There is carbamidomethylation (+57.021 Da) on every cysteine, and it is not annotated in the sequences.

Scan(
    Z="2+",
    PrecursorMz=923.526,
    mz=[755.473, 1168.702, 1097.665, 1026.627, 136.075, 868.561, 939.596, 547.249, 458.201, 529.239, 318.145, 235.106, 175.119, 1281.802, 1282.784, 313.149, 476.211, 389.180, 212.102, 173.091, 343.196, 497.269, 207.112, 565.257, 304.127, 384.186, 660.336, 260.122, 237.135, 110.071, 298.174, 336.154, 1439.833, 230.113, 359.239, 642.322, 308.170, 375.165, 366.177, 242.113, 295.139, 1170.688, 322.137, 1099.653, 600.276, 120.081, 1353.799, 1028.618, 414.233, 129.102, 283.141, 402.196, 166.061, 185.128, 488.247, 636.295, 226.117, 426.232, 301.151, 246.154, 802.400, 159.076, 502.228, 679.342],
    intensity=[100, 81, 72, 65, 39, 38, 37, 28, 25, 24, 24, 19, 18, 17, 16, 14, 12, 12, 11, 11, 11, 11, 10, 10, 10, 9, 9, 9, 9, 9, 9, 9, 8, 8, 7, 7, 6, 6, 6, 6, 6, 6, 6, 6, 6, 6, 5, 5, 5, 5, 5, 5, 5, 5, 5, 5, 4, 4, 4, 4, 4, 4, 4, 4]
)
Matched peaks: no assignments
Sequence: no peptide assigned

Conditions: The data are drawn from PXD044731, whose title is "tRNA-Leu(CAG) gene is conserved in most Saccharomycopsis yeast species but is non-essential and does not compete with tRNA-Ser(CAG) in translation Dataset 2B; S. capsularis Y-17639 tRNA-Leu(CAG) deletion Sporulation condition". Origin (species): Saccharomycopsis capsularis. Sample conditions: strain: NRRL Y-17639; genotype: tRNA-Leu(CAG) deletion; material: cells; treatment: sporulation condition; medium: YM agar; time: 24 days at 25 °C. Peptides were produced with trypsin as the protease. The mass spectrometer was Q Exactive. Charge deconvolution was applied to those fragments whose charge was readable.